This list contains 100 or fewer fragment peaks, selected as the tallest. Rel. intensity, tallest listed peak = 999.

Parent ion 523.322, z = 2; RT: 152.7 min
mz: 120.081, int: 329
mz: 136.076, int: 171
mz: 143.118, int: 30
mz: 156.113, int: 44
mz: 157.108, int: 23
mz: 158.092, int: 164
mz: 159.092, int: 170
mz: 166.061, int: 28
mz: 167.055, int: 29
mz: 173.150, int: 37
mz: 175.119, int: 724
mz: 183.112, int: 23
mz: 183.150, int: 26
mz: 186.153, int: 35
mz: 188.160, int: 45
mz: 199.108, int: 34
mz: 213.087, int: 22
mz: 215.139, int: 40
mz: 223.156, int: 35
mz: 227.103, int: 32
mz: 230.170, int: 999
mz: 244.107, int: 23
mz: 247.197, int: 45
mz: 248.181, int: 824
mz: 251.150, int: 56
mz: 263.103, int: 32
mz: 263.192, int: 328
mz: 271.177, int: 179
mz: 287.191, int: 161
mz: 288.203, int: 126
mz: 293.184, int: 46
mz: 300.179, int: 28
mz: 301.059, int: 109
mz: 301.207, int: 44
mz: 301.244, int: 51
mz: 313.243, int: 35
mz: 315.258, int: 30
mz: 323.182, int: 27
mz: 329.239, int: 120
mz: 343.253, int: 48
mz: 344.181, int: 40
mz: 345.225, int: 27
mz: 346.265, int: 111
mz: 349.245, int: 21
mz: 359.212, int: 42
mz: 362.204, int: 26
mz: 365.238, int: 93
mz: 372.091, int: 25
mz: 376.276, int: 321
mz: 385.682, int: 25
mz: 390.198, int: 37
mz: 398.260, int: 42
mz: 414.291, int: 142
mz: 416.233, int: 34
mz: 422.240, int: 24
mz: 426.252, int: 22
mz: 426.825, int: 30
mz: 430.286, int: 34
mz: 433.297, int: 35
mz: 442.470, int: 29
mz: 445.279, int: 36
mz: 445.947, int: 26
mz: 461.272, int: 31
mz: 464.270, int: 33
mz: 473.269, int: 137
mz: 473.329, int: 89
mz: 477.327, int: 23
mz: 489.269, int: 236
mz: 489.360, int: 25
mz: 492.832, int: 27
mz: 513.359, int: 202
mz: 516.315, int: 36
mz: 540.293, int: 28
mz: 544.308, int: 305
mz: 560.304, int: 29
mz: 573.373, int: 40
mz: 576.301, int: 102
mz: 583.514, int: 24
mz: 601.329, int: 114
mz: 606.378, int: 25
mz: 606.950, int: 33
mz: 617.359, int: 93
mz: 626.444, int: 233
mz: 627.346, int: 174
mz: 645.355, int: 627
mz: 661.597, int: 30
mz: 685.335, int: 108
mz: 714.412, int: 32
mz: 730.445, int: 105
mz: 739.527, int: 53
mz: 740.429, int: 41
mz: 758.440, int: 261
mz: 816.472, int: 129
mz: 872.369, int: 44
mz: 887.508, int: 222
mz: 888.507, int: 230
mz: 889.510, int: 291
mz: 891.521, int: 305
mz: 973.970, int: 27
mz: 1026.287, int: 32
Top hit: (+229.16)-GWATLLR 95%
Formula: C46[13C]4H81N12[15N]O11; Organism: Homo sapiens; Observed mass: 1044.629 Da
Interpreted peaks: whole tag 230.170, y1 175.119, b4 645.355, b3 544.308, b5 758.440, y2-NH3 271.177, b4-H2O 627.346, imm. W 159.092, y1-NH3 158.092, b1 287.191, b2 473.269, y2 288.203, a5 730.445, a4 617.359, b5-H2O 740.429, y5 573.373, a3 516.315, a2 445.279, y1-H2O 157.108

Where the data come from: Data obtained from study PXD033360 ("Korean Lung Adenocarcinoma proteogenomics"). Source species: Homo sapiens. The sample: material: lung tissue; clinical group: never-smoker lung adenocarcinoma without EGFR or ALK alteration; extract: tryptic peptides, high-pH reversed-phase fraction, global proteome; fraction: 23. Digestion of the proteins employed trypsin. Peptides were fragmented with HCD and the spectra were recorded on Q Exactive.